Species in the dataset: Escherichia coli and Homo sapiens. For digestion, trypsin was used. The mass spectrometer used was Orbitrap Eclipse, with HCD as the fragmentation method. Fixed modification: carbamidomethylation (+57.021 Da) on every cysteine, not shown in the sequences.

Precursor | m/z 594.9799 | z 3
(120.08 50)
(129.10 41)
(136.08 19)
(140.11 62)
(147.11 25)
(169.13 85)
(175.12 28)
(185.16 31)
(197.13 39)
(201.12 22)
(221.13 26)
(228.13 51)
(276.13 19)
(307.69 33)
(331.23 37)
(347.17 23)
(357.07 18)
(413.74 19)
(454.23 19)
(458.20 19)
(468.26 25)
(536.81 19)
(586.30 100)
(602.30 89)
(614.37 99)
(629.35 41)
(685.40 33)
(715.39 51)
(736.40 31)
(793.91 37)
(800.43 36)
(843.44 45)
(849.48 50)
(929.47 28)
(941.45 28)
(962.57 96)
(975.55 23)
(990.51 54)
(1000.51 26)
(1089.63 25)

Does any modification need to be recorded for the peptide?
Yes, the peptide has propionylation on K14.

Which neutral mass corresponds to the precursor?
Using (m/z − 1.00728) × 3, the mass is 1781.918 Da.

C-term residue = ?
K, that is, lysine.

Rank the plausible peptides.
PVTEKDLAEDAPWK[Propionyl]K (confidence 90%)

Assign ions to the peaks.
129.10 [y1-H2O+] | 147.11 [y1+] | 169.13 [a2+] | 197.13 [b2+] | 307.69 [y4++] | 331.23 [y2+] | 468.26 [PWK[Propionyl] internal] | 614.37 [y4+] | 685.40 [y5+] | 793.91 [y13++] | 800.43 [y6+] | 843.44 [y14++] | 929.47 [y7+] | 1000.51 [y8+]

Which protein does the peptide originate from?
Filamin-B (FLNB, O75369, Homo sapiens), residues 2 to 16.